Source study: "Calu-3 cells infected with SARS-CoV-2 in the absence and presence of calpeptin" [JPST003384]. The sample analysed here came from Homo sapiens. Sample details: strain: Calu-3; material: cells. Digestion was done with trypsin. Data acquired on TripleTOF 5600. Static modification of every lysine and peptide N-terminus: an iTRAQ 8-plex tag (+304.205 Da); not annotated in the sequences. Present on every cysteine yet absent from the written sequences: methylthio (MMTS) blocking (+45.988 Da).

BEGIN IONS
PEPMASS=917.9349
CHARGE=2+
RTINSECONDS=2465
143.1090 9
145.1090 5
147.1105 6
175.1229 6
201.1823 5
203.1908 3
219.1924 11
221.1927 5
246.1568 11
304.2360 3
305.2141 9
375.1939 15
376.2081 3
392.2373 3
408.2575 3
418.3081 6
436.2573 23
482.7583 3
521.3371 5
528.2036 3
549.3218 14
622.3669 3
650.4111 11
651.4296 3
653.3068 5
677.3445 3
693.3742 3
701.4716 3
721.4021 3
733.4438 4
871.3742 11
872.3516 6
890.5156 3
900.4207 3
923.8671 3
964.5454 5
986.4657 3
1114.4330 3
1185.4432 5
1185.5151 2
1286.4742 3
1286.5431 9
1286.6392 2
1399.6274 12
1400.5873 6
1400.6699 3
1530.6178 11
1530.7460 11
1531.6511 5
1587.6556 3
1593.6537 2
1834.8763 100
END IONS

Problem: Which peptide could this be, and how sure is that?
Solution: MLTAQDMSYDEAR (confidence 99%)

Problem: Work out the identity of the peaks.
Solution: y1 at 175.12, y2 at 246.16, tag ion at 305.21, y3 at 375.19, a1 at 408.26, b1 at 436.26, a2 at 521.34, y5 at 653.31, y7 at 871.37, y9 at 1114.43, y10 at 1185.52, y11 at 1286.54, y12 at 1399.63, parent at 1834.88

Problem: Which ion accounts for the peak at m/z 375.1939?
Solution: m/z 375.1939 = y3; the last 3 residues (EAR), charge 1+.

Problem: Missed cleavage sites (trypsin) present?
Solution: No.

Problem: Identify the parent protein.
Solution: Spectrin beta chain, non-erythrocytic 1 (SPTBN1, Q01082), residues 1295 to 1307.